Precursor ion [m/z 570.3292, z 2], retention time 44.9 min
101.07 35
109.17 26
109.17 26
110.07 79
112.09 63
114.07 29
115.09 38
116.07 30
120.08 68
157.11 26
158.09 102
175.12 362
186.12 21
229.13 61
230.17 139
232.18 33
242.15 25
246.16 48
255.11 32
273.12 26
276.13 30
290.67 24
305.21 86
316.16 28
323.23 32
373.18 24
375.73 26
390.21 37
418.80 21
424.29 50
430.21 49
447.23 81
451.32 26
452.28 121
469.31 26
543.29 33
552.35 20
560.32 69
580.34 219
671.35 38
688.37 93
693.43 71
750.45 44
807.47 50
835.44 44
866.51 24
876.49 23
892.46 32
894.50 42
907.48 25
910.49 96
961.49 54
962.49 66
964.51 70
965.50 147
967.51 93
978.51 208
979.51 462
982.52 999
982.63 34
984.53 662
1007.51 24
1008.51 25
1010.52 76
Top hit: [TMTpro]-FQLGGSAR 0.99
Modifications: a TMTpro tag on the N-terminus
Chemical formula: C44[13C]7H83N13[15N]2O14
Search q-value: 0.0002
Source protein: UPF0696 protein C11orf68 (C11orf68, Q9H3H3)
Location: 271-278
Fragment annotation:
101.07 35 immonium Q
109.17 26 none
109.17 26 none
110.07 79 none
112.09 63 immonium R-NH3
114.07 29 none
115.09 38 none
116.07 30 none
120.08 68 immonium F
157.11 26 y1-H2O
158.09 102 y1-NH3
175.12 362 y1
186.12 21 none
229.13 61 y2-NH3
230.17 139 none
232.18 33 none
242.15 25 none
246.16 48 y2
255.11 32 none
273.12 26 int GGSA
276.13 30 none
290.67 24 none
305.21 86 intact tag
316.16 28 y3-NH3
323.23 32 none
373.18 24 y4-NH3
375.73 26 none
390.21 37 y4
418.80 21 none
424.29 50 a1
430.21 49 y5-NH3
447.23 81 y5
451.32 26 none
452.28 121 b1
469.31 26 none
543.29 33 y6-NH3
552.35 20 a2
560.32 69 y6
580.34 219 b2
671.35 38 y7-NH3
688.37 93 y7
693.43 71 b3
750.45 44 b4
807.47 50 b5
835.44 44 none
866.51 24 a6
876.49 23 b6-H2O
892.46 32 none
894.50 42 b6
907.48 25 none
910.49 96 none
961.49 54 none
962.49 66 none
964.51 70 none
965.50 147 none
967.51 93 none
978.51 208 none
979.51 462 none
982.52 999 none
982.63 34 none
984.53 662 none
1007.51 24 none
1008.51 25 none
1010.52 76 none

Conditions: Experimental condition: organism: Homo sapiens; influenza A virus; strain: A549; material: cells; fraction: F13. Cleavage enzyme: trypsin. Fragmentation = HCD.